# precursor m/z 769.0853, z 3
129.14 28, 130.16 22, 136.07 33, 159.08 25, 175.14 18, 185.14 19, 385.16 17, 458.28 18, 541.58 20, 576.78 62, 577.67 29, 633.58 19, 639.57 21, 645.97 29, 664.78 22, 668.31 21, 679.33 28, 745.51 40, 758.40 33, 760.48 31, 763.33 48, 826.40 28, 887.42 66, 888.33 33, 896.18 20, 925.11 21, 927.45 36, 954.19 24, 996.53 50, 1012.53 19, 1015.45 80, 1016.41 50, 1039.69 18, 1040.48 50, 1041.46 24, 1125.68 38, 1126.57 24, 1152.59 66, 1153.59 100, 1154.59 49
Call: AAESRPAPFLIHQESNVIVRA, 90%
Mods: none
Chemical formula: C102H165N31O30
Error: +0.1 ppm
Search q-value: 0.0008
Termini: one end was not made by the enzyme
Order not shown by the fragments: A2-R5, P6-A7, P8-F9, S15-V17, I18-A21
Fragment annotation: y4 at 458.28, y7 at 758.40, y8 at 887.42, y9 at 1015.45, y10 at 1152.59, y10^2 at 576.78, y10^3 at 385.16, y11^2 at 633.58, y14^3 at 541.58, y16^2 at 896.18, y20^3 at 745.51, b9 at 927.45, b10 at 1040.48, b11 at 1153.59, b12^2 at 645.97, a10 at 1012.53, y8+i at 888.33, y9+i at 1016.41, b10+i at 1041.46, b11+i at 1154.59

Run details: The peptides come from proteins digested with trypsin. Instrument: Orbitrap Fusion (fragmentation by HCD). Fragment masses are of low resolution, good to about 0.5 m/z.